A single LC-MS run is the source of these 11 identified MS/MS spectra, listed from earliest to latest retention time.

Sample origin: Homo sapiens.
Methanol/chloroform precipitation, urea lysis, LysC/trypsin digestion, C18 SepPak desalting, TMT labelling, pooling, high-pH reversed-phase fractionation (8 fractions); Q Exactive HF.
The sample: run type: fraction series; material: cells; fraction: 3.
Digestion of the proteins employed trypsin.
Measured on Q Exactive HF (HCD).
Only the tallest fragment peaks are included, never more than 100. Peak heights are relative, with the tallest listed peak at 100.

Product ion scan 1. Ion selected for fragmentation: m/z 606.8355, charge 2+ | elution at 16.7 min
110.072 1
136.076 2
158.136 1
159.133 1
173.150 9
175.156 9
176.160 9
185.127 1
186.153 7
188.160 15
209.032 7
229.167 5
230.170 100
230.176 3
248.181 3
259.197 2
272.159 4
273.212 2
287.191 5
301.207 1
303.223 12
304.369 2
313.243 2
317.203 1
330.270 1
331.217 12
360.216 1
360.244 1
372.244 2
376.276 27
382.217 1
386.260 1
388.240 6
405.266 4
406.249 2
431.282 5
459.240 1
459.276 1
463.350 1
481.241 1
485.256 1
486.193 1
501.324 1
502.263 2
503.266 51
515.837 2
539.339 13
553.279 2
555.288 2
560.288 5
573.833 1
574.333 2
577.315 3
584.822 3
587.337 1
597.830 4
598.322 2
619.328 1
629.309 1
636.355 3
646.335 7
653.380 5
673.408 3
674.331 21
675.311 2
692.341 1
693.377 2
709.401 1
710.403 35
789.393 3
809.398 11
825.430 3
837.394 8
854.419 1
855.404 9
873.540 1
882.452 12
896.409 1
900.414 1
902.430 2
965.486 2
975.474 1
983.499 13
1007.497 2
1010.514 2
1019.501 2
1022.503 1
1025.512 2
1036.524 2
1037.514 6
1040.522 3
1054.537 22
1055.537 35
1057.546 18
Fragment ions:
  376.276 y1
  539.339 y2
  653.380 y3
  710.403 y4
  825.430 y5
  882.452 y6
  331.217 b1
  388.240 b2
  503.266 b3
  560.288 b4
  674.331 b5
  837.394 b6
  636.355 y3-NH3
  693.377 y4-NH3
  485.256 b3-H2O
  303.223 a1
  360.244 a2
  646.335 a5
  809.398 a6
  597.830 p-H2O^2
  598.322 p-NH3^2
  136.076 Imm-Y
  230.170 tag ion
Matches:
* [TMT6plex]-TGDGNYK[TMT6plex]	99%
Elemental formula: C47[13C]8H87N11[15N]2O17; Calculated mass: 1211.6552 Da; Cleavages seen: 6 of 6; Order not shown by the fragments: none

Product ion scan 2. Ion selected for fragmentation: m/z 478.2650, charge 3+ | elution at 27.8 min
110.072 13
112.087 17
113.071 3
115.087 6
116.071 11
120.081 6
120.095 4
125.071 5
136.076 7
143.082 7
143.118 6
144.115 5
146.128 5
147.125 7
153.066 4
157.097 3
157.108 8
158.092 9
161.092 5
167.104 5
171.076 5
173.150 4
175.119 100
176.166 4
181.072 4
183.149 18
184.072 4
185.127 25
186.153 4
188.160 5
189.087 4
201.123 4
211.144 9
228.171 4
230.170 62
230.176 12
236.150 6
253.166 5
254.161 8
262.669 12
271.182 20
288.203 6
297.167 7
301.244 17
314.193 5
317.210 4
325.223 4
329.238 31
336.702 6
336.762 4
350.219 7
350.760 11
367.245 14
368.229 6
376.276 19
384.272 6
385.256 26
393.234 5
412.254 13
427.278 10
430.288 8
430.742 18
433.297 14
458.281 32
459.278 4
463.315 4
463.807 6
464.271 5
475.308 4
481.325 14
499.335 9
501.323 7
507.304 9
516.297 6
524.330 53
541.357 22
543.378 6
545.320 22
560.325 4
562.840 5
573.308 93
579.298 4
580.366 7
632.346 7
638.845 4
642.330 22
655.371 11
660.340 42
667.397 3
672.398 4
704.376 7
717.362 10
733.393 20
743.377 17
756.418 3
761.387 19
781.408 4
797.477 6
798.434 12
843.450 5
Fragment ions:
  175.119 y1
  541.357 y4
  271.182 y4^2
  672.398 y5
  336.702 y5^2
  430.742 y7^2
  329.238 b1
  458.281 b2
  573.308 b3
  660.340 b4
  761.387 b5
  157.108 y1-H2O
  158.092 y1-NH3
  314.193 y2-NH3
  427.278 y3-NH3
  524.330 y4-NH3
  262.669 y4-NH3^2
  655.371 y5-NH3
  756.418 y6-NH3
  843.450 y7-NH3
  642.330 b4-H2O
  743.377 b5-H2O
  301.244 a1
  430.288 a2
  632.346 a4
  733.393 a5
  161.092 internal-ST-CO
  171.076 internal-ST-H2O
  183.149 internal-PI-CO
  189.087 internal-ST
  211.144 internal-PI
  367.245 internal-PIR
  112.087 Imm-R-NH3
  230.170 tag ion
Matches:
* [TMT6plex]-VEDSTMPIRR	99%
Elemental formula: C57[13C]4H106N17[15N]O19S; Calculated mass: 1431.7707 Da; Cleavages seen: 7 of 9; Order not shown by the fragments: P7-R9

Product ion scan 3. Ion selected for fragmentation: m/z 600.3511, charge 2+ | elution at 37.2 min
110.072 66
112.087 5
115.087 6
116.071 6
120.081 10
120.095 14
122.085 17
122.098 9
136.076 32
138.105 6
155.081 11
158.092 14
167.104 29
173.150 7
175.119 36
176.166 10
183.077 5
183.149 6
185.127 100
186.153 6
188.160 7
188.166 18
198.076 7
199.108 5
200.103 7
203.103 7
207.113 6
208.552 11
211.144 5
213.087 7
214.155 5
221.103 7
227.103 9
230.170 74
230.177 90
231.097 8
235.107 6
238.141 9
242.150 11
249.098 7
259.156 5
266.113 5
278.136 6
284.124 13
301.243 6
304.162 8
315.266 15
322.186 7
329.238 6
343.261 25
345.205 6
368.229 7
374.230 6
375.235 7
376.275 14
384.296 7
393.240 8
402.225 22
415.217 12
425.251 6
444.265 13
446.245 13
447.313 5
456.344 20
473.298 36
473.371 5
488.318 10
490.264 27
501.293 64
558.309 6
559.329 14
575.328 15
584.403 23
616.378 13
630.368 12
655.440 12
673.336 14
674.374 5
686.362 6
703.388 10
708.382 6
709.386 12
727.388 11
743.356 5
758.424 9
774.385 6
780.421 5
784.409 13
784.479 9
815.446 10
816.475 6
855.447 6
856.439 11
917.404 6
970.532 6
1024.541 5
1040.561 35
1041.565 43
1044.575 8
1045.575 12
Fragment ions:
  175.119 y1
  446.245 b2
  559.329 b3
  630.368 b4
  758.424 b5
  815.446 b6
  158.092 y1-NH3
  368.229 y3-NH3
  425.251 y4-NH3
  112.087 Imm-R-NH3
  230.170 tag ion
Matches:
* [TMT6plex]-SELAQGPLR	90%
Elemental formula: C49[13C]4H91N14[15N]O16; Calculated mass: 1198.6873 Da; Cleavages seen: 6 of 8; Order not shown by the fragments: S1-E2, P7-L8

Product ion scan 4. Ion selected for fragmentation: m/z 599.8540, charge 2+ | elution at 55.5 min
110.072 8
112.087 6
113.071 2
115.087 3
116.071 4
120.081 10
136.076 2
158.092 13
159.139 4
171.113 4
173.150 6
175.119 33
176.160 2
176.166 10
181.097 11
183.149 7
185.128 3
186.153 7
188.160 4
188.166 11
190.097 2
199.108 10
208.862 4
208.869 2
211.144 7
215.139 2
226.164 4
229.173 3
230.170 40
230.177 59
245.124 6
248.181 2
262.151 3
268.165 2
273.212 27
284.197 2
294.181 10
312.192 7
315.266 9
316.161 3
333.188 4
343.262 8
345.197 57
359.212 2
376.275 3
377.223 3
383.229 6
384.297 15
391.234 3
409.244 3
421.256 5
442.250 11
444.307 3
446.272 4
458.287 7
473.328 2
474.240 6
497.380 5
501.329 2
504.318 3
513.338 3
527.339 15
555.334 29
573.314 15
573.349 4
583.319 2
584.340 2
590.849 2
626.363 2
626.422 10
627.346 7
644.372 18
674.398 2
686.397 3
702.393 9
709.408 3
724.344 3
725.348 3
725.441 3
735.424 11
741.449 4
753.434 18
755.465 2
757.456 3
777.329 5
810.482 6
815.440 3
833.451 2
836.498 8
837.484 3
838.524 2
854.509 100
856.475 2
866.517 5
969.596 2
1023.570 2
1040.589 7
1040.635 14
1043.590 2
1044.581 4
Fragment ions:
  175.119 y1
  262.151 y2
  333.188 y3
  446.272 y4
  644.372 y6
  757.456 y7
  854.509 y8
  345.197 b1
  442.250 b2
  555.334 b3
  753.434 b5
  866.517 b6
  158.092 y1-NH3
  245.124 y2-NH3
  316.161 y3-NH3
  626.363 y6-H2O
  627.346 y6-NH3
  836.498 y8-H2O
  837.484 y8-NH3
  735.424 b5-H2O
  527.339 a3
  725.441 a5
  838.524 a6
  590.849 p-H2O^2
  171.113 internal-PT-CO
  181.097 internal-PT-H2O
  183.149 internal-PL-CO
  185.128 internal-IA
  199.108 internal-PT
  211.144 internal-PL
  215.139 internal-TI
  294.181 internal-LPT-H2O
  312.192 internal-LPT
  383.229 internal-PTIA
  409.244 internal-PLPT
  112.087 Imm-R-NH3
  230.170 tag ion
Matches:
* [TMT6plex]-DPLPTIASR	99%
Elemental formula: C50[13C]4H92N13[15N]O16; Calculated mass: 1197.6920 Da; Cleavages seen: 7 of 8; Order not shown by the fragments: P4-T5

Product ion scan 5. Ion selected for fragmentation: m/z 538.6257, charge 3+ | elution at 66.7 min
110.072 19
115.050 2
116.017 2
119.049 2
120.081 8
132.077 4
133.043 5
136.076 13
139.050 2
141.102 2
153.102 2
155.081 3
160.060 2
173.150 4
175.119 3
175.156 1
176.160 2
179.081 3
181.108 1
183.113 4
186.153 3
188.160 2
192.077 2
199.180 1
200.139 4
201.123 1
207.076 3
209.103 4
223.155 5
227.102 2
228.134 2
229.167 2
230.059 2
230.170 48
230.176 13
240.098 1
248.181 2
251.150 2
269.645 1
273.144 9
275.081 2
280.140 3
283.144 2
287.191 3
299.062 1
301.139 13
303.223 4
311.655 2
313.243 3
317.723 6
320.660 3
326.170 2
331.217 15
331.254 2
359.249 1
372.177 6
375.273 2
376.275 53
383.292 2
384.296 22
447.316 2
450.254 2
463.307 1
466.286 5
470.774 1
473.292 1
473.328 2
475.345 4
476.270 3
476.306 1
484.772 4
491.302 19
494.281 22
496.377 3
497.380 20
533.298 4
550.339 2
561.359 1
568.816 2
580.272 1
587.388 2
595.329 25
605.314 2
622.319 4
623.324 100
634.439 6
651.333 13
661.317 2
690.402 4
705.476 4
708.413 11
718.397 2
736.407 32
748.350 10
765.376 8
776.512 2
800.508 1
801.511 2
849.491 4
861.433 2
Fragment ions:
  376.275 y1
  491.302 y2
  651.333 y3
  326.170 y3^2
  765.376 y4
  331.217 b1
  494.281 b2
  623.324 b3
  736.407 b4
  849.491 b5
  359.249 y1-NH3
  473.292 y2-H2O
  748.350 y4-NH3
  861.433 y5-NH3
  476.270 b2-H2O
  605.314 b3-H2O
  718.397 b4-H2O
  303.223 a1
  466.286 a2
  595.329 a3
  708.413 a4
  200.139 internal-LN-CO
  228.134 internal-LN
  275.081 internal-NC[Carbamidomethyl]
  133.043 Imm-C(cam)
  136.076 Imm-Y
  230.170 tag ion
Matches:
* [TMT6plex]-TYELLNC[Carbamidomethyl]DK[TMT6plex]	99%
Elemental formula: C65[13C]8H118N14[15N]2O22S; Calculated mass: 1612.8536 Da; Cleavages seen: 8 of 8; Order not shown by the fragments: none

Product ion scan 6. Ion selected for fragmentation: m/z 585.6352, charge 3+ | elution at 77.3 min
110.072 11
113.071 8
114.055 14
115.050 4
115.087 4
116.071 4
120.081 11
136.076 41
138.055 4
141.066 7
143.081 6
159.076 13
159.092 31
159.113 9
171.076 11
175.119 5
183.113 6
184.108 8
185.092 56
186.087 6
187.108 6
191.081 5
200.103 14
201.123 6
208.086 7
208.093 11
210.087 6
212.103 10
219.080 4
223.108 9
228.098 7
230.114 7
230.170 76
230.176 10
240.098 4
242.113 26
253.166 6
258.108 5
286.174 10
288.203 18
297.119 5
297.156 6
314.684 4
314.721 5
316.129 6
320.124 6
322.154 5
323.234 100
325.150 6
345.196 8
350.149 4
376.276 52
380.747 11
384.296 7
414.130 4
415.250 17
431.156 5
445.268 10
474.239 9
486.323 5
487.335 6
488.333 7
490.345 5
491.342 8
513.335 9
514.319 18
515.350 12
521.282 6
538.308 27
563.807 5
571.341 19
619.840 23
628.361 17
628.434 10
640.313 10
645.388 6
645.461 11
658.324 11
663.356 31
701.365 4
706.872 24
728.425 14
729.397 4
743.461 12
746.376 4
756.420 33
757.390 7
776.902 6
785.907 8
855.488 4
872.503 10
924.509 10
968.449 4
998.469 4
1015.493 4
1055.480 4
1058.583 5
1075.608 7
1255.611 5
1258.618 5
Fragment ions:
  376.276 y1
  645.461 y3
  323.234 y3^2
  380.747 y4^2
  445.268 y5^2
  1075.608 y6
  538.308 y6^2
  619.840 y7^2
  663.356 y8^2
  706.872 y9^2
  757.390 y10^2
  785.907 y11^2
  114.055 b1
  185.092 b2
  242.113 b3
  515.350 y2-NH3
  628.434 y3-NH3
  314.721 y3-NH3^2
  743.461 y4-NH3
  872.503 y5-NH3
  1058.583 y6-NH3
  776.902 y11-H2O^2
  325.150 b4-H2O
  141.066 internal-GT-H2O
  159.076 internal-GT
  212.103 internal-AGT-H2O
  230.114 internal-AGT
  316.129 internal-WE
  322.154 internal-YW-CO
  350.149 internal-YW
  431.156 internal-WED
  136.076 Imm-Y
  159.092 Imm-W
  230.170 tag ion
Matches:
* [Acetyl]-AAGTSSYWEDLRK[TMT6plex]	99%
Elemental formula: C75[13C]4H120N19[15N]O25; Calculated mass: 1753.8838 Da; Cleavages seen: 11 of 12; Order not shown by the fragments: L11-R12

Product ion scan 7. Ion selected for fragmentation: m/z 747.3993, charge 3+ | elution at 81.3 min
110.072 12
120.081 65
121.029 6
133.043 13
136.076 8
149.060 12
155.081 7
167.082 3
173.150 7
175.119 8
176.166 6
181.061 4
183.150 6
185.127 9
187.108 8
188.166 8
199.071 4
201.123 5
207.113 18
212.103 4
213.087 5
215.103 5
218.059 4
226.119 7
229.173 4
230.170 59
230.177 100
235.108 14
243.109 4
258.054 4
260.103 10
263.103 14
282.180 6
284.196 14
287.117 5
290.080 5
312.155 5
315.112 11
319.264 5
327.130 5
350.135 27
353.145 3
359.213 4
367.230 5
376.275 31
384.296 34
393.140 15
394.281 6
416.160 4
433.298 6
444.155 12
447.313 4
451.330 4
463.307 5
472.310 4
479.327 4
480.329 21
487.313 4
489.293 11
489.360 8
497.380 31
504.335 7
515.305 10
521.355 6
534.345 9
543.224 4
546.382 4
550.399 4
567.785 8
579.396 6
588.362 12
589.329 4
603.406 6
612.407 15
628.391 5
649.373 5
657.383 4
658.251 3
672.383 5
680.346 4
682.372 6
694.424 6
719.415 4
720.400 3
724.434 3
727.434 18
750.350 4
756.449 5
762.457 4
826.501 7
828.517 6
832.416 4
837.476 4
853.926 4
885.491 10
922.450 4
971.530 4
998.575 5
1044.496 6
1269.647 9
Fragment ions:
  376.275 y1
  433.298 y2
  534.345 y3
  649.373 y4
  762.457 y5
  359.213 b1
  750.350 b4
  567.785 b7^2
  853.926 b13^2
  120.081 Imm-F
  230.170 tag ion
Matches:
* [TMT6plex]-EEFDRLDSSAVLDTGK[TMT6plex]	90%
Elemental formula: C91[13C]8H160N22[15N]2O34; Calculated mass: 2239.1738 Da; Cleavages seen: 8 of 15; Order not shown by the fragments: E2-D4, R5-D7, S8-V11

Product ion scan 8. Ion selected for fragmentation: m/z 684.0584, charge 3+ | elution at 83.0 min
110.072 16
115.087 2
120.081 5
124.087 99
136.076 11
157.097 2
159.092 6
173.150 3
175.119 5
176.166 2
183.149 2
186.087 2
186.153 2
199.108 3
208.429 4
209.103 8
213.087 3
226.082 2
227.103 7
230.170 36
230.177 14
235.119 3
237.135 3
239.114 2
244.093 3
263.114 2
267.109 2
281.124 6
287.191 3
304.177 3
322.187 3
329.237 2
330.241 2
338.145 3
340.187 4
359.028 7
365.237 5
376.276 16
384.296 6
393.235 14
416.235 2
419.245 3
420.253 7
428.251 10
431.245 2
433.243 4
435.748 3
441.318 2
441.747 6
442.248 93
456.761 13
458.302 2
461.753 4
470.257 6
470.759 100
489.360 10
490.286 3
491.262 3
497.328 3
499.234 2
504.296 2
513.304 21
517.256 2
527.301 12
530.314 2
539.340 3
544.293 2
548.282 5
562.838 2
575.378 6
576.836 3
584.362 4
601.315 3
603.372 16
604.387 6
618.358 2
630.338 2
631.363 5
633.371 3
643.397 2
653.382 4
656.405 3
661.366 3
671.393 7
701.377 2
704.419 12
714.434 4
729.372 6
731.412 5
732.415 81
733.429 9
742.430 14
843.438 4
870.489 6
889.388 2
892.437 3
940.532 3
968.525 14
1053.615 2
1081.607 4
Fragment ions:
  376.276 y1
  489.360 y2
  604.387 y3
  733.429 y4
  870.489 y5
  435.748 y5^2
  287.191 b1
  497.328 b3
  584.362 b4
  671.393 b5
  742.430 b6
  968.525 b8
  1081.607 b9
  653.382 b5-H2O
  643.397 a5
  714.434 a6
  940.532 a8
  1053.615 a9
  110.072 Imm-H
  230.170 tag ion
Matches:
* [TMT6plex]-GPLSSAPEIVHEDLK[TMT6plex]	90%
Elemental formula: C86[13C]8H154N20[15N]2O28; Calculated mass: 2049.1512 Da; Cleavages seen: 12 of 14; Order not shown by the fragments: P2-L3, P7-E8

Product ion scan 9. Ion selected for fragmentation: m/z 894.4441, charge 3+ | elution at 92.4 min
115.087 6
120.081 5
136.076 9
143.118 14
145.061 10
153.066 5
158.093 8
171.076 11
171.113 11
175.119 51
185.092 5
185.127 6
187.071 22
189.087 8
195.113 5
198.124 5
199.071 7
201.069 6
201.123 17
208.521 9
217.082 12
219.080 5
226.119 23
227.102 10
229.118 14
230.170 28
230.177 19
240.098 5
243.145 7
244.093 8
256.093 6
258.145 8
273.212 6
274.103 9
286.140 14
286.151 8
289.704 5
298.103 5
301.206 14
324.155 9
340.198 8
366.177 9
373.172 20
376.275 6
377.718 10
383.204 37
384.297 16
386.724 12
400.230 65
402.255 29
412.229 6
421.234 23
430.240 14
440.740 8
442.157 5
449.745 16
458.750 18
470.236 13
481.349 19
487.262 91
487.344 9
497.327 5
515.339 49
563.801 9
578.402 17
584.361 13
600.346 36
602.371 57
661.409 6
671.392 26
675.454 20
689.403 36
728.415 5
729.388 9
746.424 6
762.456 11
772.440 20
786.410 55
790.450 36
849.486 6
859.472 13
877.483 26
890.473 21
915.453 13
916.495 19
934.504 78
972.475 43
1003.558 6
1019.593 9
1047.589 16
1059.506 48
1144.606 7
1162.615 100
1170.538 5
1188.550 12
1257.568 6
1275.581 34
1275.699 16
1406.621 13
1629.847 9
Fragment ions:
  175.119 y1
  400.230 y3
  487.262 y4
  600.346 y5
  729.388 y6
  786.410 y7
  915.453 y8
  972.475 y9
  1059.506 y10
  1188.550 y11
  1275.581 y12
  1406.621 y13
  301.206 b1
  402.255 b2
  515.339 b3
  602.371 b4
  689.403 b5
  790.450 b6
  877.483 b7
  934.504 b8
  1047.589 b9
  1162.615 b10
  1275.699 b11
  158.093 y1-NH3
  286.151 y2-NH3
  383.204 y3-NH3
  470.236 y4-NH3
  1170.538 y11-H2O
  1257.568 y12-H2O
  497.327 b3-H2O
  584.361 b4-H2O
  671.392 b5-H2O
  772.440 b6-H2O
  859.472 b7-H2O
  916.495 b8-H2O
  1144.606 b10-H2O
  273.212 a1
  487.344 a3
  661.409 a5
  762.456 a6
  849.486 a7
  1019.593 a9
  143.118 internal-GL-CO
  145.061 internal-SG
  171.076 internal-ST-H2O
  171.113 internal-GL
  185.092 internal-SP
  187.071 internal-GE
  189.087 internal-ST
  198.124 internal-PQ-CO
  199.071 internal-SE-H2O
  201.069 internal-MS-H2O
  201.123 internal-LS
  217.082 internal-SE
  219.080 internal-MS
  226.119 internal-PQ
  229.118 internal-LD
  244.093 internal-GEG
  256.093 internal-ESG-H2O
  258.145 internal-SGL
  274.103 internal-ESG
  286.140 internal-GLD
  373.172 internal-SGLD
  230.170 tag ion
Matches:
* [TMT6plex]-ATLSSTSGLDLMSESGEGEISPQR	99%
Elemental formula: C107[13C]4H186N29[15N]O44S; Calculated mass: 2680.3064 Da; Cleavages seen: 22 of 23; Order not shown by the fragments: P22-Q23

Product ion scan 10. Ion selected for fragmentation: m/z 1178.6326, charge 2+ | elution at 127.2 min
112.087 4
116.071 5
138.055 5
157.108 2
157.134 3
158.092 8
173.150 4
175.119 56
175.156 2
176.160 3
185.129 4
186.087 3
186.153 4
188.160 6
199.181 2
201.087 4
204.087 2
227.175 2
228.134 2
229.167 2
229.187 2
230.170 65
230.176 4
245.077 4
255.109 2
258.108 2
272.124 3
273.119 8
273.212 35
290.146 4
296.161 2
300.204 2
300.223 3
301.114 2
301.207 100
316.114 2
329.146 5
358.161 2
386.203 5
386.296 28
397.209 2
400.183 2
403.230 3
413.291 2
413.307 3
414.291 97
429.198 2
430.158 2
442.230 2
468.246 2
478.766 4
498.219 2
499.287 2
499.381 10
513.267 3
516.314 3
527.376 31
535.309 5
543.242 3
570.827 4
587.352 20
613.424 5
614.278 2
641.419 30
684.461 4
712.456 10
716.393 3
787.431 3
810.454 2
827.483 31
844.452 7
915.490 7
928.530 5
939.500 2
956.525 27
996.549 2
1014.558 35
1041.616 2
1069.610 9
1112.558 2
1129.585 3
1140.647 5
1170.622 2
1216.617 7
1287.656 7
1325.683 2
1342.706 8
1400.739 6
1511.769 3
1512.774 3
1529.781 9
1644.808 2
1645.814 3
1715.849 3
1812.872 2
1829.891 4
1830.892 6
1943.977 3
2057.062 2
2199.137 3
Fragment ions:
  175.119 y1
  290.146 y2
  403.230 y3
  516.314 y4
  587.352 y5
  716.393 y6
  787.431 y7
  844.452 y8
  915.490 y9
  1014.558 y10
  1129.585 y11
  1216.617 y12
  1287.656 y13
  1400.739 y14
  1529.781 y15
  1644.808 y16
  1715.849 y17
  1829.891 y18
  301.207 b1
  414.291 b2
  527.376 b3
  641.419 b4
  712.456 b5
  827.483 b6
  956.525 b7
  1069.610 b8
  1140.647 b9
  1342.706 b11
  157.108 y1-H2O
  158.092 y1-NH3
  273.119 y2-NH3
  386.203 y3-NH3
  499.287 y4-NH3
  996.549 y10-H2O
  1112.558 y11-NH3
  1511.769 y15-H2O
  1812.872 y18-NH3
  810.454 b6-NH3
  939.500 b7-NH3
  1325.683 b11-NH3
  273.212 a1
  386.296 a2
  499.381 a3
  613.424 a4
  684.461 a5
  928.530 a7
  1041.616 a8
  157.134 internal-LA-CO
  185.129 internal-LA
  186.087 internal-NA
  199.181 internal-LI-CO
  201.087 internal-AE
  227.175 internal-LI
  228.134 internal-IN
  245.077 internal-DE
  258.108 internal-GAE
  272.124 internal-AEA
  301.114 internal-NAD
  316.114 internal-ADE
  329.146 internal-AGAE
  358.161 internal-DEL
  429.198 internal-ADEL
  430.158 internal-NADE
  112.087 Imm-R-NH3
  230.170 tag ion
  1512.774 y15-H2O 13C
  1645.814 y16 13C
  1830.892 y18 13C
Matches:
* [TMT6plex]-ALINADELASDVAGAEALLDR	99%
Elemental formula: C98[13C]4H171N26[15N]O36; Calculated mass: 2355.2485 Da; Cleavages seen: 20 of 20; Order not shown by the fragments: none

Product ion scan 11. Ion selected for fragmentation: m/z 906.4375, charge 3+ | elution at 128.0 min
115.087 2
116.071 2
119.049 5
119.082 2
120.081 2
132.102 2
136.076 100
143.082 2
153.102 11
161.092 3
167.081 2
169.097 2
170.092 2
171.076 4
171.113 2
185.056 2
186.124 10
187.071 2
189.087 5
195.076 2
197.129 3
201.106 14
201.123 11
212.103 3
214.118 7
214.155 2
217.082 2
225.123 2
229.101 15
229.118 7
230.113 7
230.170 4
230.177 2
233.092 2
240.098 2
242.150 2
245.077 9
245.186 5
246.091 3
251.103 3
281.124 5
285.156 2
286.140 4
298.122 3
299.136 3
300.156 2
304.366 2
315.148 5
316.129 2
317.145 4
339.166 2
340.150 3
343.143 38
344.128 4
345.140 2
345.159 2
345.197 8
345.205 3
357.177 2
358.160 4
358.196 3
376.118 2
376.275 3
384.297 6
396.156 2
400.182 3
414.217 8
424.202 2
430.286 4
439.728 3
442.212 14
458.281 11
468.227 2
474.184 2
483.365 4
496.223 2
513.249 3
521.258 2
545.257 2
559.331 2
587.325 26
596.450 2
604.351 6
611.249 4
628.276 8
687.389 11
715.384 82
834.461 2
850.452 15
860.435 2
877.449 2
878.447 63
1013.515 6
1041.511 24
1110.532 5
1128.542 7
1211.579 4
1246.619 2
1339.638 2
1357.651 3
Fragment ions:
  132.102 y1
  245.186 y2
  345.197 b1
  458.281 b2
  587.325 b3
  715.384 b4
  878.447 b5
  1041.511 b6
  1128.542 b7
  1357.651 b9
  860.435 b5-H2O
  1110.532 b7-H2O
  1211.579 b8-H2O
  1339.638 b9-H2O
  430.286 a2
  559.331 a3
  687.389 a4
  850.452 a5
  1013.515 a6
  161.092 internal-ST-CO
  171.076 internal-ST-H2O
  171.113 internal-VA
  186.124 internal-NV-CO
  187.071 internal-AD
  189.087 internal-ST
  201.106 internal-MP-CO
  201.123 internal-ID-CO
  212.103 internal-TQ-H2O
  214.118 internal-NV
  214.155 internal-QI-CO
  217.082 internal-DE-CO
  229.101 internal-MP
  229.118 internal-ID
  230.113 internal-TQ
  233.092 internal-YS-H2O
  242.150 internal-QI
  245.077 internal-DE
  246.091 internal-MN
  251.103 internal-YS
  285.156 internal-NVA
  286.140 internal-VAD
  299.136 internal-STQ-H2O
  300.156 internal-ADL
  317.145 internal-STQ
  340.150 internal-IDE-H2O
  343.143 internal-PMN
  345.159 internal-MNV
  357.177 internal-QID
  358.160 internal-IDE
  376.118 internal-DEM
  400.182 internal-NVAD
  442.212 internal-PMNV
  474.184 internal-MPMN
  513.249 internal-PMNVA
  628.276 internal-PMNVAD
  136.076 Imm-Y
  230.170 tag ion
Matches:
* [TMT6plex]-DIEQYYSTQIDEMPMNVADLI	99%
Elemental formula: C116[13C]4H186N25[15N]O41S2; Calculated mass: 2716.2815 Da; Cleavages seen: 10 of 20; Order not shown by the fragments: T8-Q9, I10-D19